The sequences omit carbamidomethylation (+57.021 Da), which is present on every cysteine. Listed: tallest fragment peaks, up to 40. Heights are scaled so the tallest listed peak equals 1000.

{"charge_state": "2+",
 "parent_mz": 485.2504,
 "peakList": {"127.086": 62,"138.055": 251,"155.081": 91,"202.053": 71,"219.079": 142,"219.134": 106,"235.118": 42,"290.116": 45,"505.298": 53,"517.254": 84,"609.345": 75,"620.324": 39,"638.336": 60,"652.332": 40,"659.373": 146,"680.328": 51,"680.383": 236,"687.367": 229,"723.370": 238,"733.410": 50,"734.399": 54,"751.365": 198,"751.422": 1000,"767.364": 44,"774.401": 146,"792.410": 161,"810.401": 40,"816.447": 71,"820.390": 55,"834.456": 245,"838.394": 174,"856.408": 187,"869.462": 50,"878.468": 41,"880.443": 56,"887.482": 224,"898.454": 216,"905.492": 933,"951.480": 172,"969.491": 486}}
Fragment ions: 155.081 -> b2-CH4SO+, 219.079 -> b2+, 219.134 -> y2+, 290.116 -> b3+, 517.254 -> b5+, 609.345 -> y5+, 680.383 -> y6+, 687.367 -> b7-CH4SO+, 723.370 -> a7+, 733.410 -> y7-H2O+, 734.399 -> y7-NH3+, 751.365 -> b7+, 751.422 -> y7+, 774.401 -> b8-CH4SO+, 810.401 -> a8+, 820.390 -> b8-H2O+, 834.456 -> y8-CH4SO+, 838.394 -> b8+, 880.443 -> y8-H2O+, 898.454 -> y8+, 969.491 -> p+
Possible identities:
1. AM[+15.9949]AARPHSI (99%)
Modified residues: oxidation on M2 | Precursor error: +0.1 ppm | Share of listed intensity explained: 60% | Backbone bonds with an ion: 7 of 8 | Protein: Heterogeneous nuclear ribonucleoproteins A2/B1 (HNRNPA2B1, P22626) | Position in protein: 78-86 | Neutral mass: 968.486 Da | Residues the ladder does not order: P6-H7

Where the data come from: Experimental condition: organism: Homo sapiens infected with Mycobacterium bovis BCG; strain: THP-1; material: macrophage-like cells (PMA-differentiated); treatment: infection with BCG-GFP; extract: HLA class I-bound peptides (W6/32 immunoprecipitation); fraction: pooled odd HPLC fractions. A protease was not used on the sample before the peptides were measured. Tandem mass spectra were obtained on Orbitrap Fusion Lumos.